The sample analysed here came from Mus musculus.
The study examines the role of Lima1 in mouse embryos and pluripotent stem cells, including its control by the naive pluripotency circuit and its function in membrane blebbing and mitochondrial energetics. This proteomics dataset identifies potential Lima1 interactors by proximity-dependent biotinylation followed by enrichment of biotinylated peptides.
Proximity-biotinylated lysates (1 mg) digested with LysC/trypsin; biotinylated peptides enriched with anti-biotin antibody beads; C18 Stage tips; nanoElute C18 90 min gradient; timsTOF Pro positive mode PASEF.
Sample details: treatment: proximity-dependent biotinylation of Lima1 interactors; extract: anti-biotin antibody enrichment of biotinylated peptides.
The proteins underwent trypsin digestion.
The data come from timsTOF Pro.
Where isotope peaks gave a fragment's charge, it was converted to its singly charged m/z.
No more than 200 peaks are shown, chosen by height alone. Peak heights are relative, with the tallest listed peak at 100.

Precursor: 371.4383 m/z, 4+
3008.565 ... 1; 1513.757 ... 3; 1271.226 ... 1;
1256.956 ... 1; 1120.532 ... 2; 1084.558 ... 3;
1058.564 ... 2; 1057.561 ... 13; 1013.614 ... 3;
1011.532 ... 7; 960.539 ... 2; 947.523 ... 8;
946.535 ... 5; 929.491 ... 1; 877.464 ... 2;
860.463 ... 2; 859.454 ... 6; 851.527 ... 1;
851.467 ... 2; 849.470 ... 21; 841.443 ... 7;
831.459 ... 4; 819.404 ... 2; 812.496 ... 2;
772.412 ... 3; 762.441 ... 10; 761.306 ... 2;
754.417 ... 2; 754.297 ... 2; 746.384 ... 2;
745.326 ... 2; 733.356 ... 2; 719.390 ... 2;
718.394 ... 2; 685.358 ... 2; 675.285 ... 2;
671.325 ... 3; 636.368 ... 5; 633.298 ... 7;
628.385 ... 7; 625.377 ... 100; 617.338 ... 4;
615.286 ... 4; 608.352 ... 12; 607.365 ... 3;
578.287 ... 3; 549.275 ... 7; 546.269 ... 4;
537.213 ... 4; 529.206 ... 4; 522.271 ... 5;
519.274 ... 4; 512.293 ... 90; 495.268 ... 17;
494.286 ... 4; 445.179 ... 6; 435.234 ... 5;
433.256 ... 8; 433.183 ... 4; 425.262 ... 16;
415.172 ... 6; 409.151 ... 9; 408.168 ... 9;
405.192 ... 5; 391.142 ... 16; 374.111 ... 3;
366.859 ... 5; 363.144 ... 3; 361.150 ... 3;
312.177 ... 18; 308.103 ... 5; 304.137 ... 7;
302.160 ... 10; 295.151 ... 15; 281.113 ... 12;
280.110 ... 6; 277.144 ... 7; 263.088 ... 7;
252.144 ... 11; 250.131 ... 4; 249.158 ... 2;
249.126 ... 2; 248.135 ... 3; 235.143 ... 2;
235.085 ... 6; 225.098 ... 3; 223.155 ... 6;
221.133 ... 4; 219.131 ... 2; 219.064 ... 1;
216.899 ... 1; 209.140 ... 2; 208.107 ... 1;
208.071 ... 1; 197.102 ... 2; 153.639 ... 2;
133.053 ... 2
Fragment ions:
- y2 +HR, 312.177
- y3 +I, 425.262
- y4 +S, 512.293
- y5 +L, 625.377
- y6 +H, 762.441
- y7 +S, 849.470
- b2 +C(cam)F, 308.103
- b3 +T, 409.151
- b4 +Q, 537.213
- y2-NH3, 295.151
- y4-H2O, 494.286
- y4-NH3, 495.268
- y4-NH3^2+, 248.135
- y5-H2O, 607.365
- y5-NH3, 608.352
- y7-H2O, 831.459
- y8-NH3, 929.491
- y9-NH3, 1057.561
- b3-H2O, 391.142
- a2, 280.110
- int SH-CO, 197.102
- int SH, 225.098
- int PSHL, 435.234
- int PSHLS, 522.271
- y9-NH3 iso1, 1058.564
Leading candidate: C(cam)FTQPSHLSIHR
Assignment confidence: 99%
Alternative assignments: none in contention
Calculated monoisotopic mass: 1481.7198 Da | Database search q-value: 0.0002 | Residues the ladder does not order: C1-F2, H11-R12